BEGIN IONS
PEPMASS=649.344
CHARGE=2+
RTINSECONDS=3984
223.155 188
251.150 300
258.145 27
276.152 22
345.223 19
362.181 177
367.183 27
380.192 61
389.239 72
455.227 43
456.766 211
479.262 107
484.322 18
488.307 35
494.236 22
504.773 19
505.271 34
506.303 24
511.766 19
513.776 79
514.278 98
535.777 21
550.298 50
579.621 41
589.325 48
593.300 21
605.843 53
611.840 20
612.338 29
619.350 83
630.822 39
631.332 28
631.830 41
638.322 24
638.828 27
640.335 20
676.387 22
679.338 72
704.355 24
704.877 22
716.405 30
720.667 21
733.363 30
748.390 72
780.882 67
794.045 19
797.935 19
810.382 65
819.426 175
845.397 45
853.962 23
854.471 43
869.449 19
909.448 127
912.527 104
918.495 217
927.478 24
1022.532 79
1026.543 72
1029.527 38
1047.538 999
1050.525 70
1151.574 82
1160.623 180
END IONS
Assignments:
  276.152 y2
  389.239 y3
  488.307 y4
  619.350 y5
  748.390 y6
  819.426 y7
  918.495 y8
  1047.538 y9
  1160.623 y10
  251.150 b2
  380.192 b3
  479.262 b4
  550.298 b5
  679.338 b6
  810.382 b7
  909.448 b8
  455.227 b8(2+)
  1022.532 b9
  511.766 b9(2+)
  1151.574 b10
  258.145 y2-H2O
  1029.527 y9-H2O
  362.181 b3-H2O
  223.155 a2
  640.335 p-H2O(2+)
Sequences that fit:
1. HIQ(+0.98)VAEMVLEK	0.99
Modified residues: deamidation on Q3
Elemental formula: C57H96N14O18S
Monoisotopic mass: 1296.6748 Da
Intensity explained: 68%
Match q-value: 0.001
Observed mass: 1296.673 Da
Order not fixed by the main ion series: none

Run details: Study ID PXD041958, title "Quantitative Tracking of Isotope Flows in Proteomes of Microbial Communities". Experimental condition: organism: acid mine drainage microbial community; material: biofilm; time: time point 0; setting: laboratory bioreactor, 40 °C, aerobic. Proteolytic enzyme: trypsin. The mass spectrometer used was LTQ Orbitrap Velos, with CID as the fragmentation method.